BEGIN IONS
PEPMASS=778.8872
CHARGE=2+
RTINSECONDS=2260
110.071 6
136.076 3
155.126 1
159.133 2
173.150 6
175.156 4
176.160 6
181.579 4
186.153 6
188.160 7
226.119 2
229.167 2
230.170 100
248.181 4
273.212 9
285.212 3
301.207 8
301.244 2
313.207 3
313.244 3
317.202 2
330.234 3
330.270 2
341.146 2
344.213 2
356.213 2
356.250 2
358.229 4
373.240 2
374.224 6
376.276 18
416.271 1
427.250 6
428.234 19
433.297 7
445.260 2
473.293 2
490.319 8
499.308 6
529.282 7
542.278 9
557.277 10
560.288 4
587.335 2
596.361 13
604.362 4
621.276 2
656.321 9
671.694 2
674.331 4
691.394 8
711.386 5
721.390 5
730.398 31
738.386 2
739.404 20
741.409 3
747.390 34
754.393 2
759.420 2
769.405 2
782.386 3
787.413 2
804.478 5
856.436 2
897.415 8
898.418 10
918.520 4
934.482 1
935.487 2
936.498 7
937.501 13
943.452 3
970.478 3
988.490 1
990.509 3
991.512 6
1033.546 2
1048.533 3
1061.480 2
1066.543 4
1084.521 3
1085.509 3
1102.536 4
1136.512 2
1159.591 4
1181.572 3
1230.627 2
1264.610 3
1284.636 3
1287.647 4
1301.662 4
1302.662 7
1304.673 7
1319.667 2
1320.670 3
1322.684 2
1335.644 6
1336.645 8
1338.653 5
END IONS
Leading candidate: [+229.1629]-M[+15.9949]DEPQDYGK[+229.1629]
Conf.: fairly confident
Modifications: a TMT 6/10/11-plex tag on the N-terminus, oxidation on M1 and a TMT 6/10/11-plex tag on K9
Molecular formula: C61[13C]8H107N13[15N]2O23S
Calculated mass: 1555.7594 Da
Intensity explained: 32%
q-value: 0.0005
Organism: Plasmodium falciparum
Precursor neutral mass: 1555.760 Da
Residues whose order the peaks leave open: M1-E3, P4-Q5
Annotation: {"imm(Y)": 136.076, "intact tag": 230.170, "y1": 376.276, "y2-NH3": 416.271, "b2-CH4SO": 428.234, "y2": 433.297, "b3-CH4SO": 557.277, "y3": 596.361, "b3": 621.276, "y4": 711.386, "b5-CH4SO": 782.386, "b6-CH4SO": 897.415, "y6": 936.498}

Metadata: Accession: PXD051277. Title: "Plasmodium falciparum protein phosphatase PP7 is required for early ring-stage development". Species: Plasmodium falciparum 3D7. Sample conditions: strain: 3D7 DiCre PP7-HA:loxP; material: schizonts (saponin-lysed parasite pellet); medium: RPMI 1640 with Albumax II in human erythrocytes; extract: SMOAC phosphopeptide enrichment, basic reversed-phase fractionation; tmt channels: vehicle (DMSO) vs rapamycin-induced PP7 disruption, 5 each; fraction: fraction 4. Enzymatic digestion was performed using trypsin. Mass spectrometer: Orbitrap Eclipse. Fragmentation method: HCD.